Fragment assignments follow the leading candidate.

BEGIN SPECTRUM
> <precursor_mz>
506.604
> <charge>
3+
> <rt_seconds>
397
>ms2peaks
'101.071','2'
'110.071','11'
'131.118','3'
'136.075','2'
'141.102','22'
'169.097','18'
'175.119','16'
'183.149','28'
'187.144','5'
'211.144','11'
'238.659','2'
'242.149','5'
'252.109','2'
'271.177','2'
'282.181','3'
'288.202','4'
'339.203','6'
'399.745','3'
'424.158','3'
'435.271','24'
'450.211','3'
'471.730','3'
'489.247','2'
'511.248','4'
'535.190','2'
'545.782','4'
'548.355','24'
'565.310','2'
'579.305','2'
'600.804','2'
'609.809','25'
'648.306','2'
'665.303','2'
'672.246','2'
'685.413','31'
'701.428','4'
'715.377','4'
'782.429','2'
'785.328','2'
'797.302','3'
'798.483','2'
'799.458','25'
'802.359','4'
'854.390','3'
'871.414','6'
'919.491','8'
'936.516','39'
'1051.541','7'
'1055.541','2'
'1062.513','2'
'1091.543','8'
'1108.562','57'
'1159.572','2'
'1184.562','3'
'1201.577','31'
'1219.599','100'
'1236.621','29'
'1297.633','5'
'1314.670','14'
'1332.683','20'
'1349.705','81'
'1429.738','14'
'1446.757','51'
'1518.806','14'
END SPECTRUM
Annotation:
y1 175.12
y2 288.20
y3 435.27
y4 548.36
y5 685.41
y6 799.46
y7 936.52
y8 1051.54
y9 1108.56
y10 1236.62
y11 1349.71
y12 1446.76
b2 169.10
b3 282.18
y2-NH3 271.18
y6-NH3 782.43
y7-NH3 919.49
y9-NH3 1091.54
y9-H2O 2+ 545.78
y10-NH3 1219.60
y10-H2O 2+ 609.81
y11-NH3 1332.68
y12-NH3 1429.74
a2 141.10
internal PL-CO 183.15
internal PL 211.14
internal LQ 242.15
internal HN 252.11
internal PLQ 339.20
internal GDHN 424.16
internal PLQGD 511.25
internal PLQGDH 648.31
imm Q 101.07
imm H 110.07
Putative peptide: APLQGDHNHLFIR (very strong)
Chemical formula: C68H104N22O18
Monoisotopic mass: 1516.7899 Da
Neutral mass: 1516.790 Da
Stretches of unproven order: none

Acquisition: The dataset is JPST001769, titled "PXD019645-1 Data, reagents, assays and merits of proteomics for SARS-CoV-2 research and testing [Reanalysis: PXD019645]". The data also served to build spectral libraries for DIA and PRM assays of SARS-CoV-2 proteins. Proteolytic enzyme: trypsin. These spectra were measured on Orbitrap Fusion Lumos.